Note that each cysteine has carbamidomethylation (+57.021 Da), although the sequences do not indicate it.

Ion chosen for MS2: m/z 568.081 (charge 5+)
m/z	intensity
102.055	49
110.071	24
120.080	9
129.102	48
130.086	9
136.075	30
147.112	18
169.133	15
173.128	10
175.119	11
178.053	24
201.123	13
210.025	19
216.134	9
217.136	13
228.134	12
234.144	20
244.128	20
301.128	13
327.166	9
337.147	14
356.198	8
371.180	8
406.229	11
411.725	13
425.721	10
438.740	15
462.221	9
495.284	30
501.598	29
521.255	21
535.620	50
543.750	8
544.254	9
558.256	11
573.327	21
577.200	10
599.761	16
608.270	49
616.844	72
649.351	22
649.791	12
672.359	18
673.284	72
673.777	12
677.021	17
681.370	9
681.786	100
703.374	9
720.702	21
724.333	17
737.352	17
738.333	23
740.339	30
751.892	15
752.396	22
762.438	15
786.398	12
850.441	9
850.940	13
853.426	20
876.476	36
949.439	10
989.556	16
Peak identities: 102.055: immonium E; 110.071: immonium H; 129.102: y1-18; 130.086: y1-17; 136.075: immonium Y; 147.112: y1; 216.134: y2-18; 228.134: int(IN); 234.144: y2; 244.128: int(KD); 301.128: int(YH); 337.147: b6^2; 406.229: y4; 438.740: y8^2; 495.284: y9^2; 521.255: y5; 543.750: b9^2; 544.254: b9^2 iso1; 558.256: b5; 573.327: y11^2; 599.761: b10-17^2; 608.270: b10^2; 616.844: y12^2; 649.351: y6; 672.359: y13-18^2; 673.284: b6; 681.370: y13^2; 681.786: b11^2; 738.333: b12^2; 762.438: y7; 876.476: y8; 949.439: b8; 989.556: y9
Plausible peptides:
1. TREGNDLYHEM(+15.99)IESGVINLKDATSK: almost certain
Elemental formula: C119H194N34O44S
Bond coverage: 17 of 24
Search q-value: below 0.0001
Observed mass: 2835.369 Da
Residues the ladder does not order: T1-N5, L7-Y8, G15-V16, A22-T23

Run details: The study's record names Homo sapiens and Mus musculus. Conditions of this sample: material: heart; time: adult (90 days); extract: mitochondria-enriched protein extract. Proteins were subjected to digestion with trypsin. MS/MS acquired on Q Exactive.